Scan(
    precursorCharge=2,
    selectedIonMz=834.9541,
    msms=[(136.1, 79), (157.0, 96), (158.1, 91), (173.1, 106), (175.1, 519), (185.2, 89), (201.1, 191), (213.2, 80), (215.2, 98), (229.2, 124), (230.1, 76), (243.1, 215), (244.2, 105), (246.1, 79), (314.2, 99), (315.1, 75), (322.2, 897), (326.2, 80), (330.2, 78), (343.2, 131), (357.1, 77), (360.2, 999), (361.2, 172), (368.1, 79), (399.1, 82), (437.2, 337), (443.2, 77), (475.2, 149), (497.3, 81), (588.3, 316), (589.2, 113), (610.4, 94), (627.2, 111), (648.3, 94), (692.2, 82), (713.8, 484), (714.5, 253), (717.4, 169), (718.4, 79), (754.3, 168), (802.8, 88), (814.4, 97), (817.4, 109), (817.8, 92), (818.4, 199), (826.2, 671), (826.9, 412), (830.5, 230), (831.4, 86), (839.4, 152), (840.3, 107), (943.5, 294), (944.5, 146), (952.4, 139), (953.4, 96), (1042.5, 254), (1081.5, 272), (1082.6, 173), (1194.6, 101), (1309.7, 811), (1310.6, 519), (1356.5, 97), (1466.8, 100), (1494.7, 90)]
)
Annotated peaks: y_1-H2O 157.0, y_1 175.1, a_2 215.2, y_2-NH3 229.2, b_2 243.1, y_2 246.1, y_3-NH3 343.2, b_3 357.1, y_3 360.2, y_3 isotope 361.2, a_4 443.2, y_4 475.2, y_5 588.3, y_5 isotope 589.2, b_5-NH3 610.4, b_5 627.2, y_12++ 713.8, y_6 717.4, y_6 isotope 718.4, p-H2O++ 826.2, p-NH3++ 826.9, y_7 830.5, y_7 isotope 831.4, b_7 839.4, y_8 943.5, y_8 isotope 944.5, b_8 952.4, b_8 isotope 953.4, y_9 1042.5, b_9 1081.5, b_9 isotope 1082.6, b_10 1194.6, b_11 1309.7, b_11 isotope 1310.6, a_13 1466.8, b_13 1494.7
Possible peptides:
* IENNRVILEIDNAR 99%
Calculated monoisotopic mass: 1667.8955 Da | Error: -1.1 ppm | Share of listed intensity explained: 68% | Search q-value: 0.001 | From protein: Keratin, type I cytoskeletal 13 (KRT13, P13646) | Location: 171-184 | Order not fixed by the main ion series: I1-E2, N4-R5

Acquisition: Biological source: Homo sapiens. Protease used: trypsin. The fragment scans are low resolution (about ±0.5 m/z).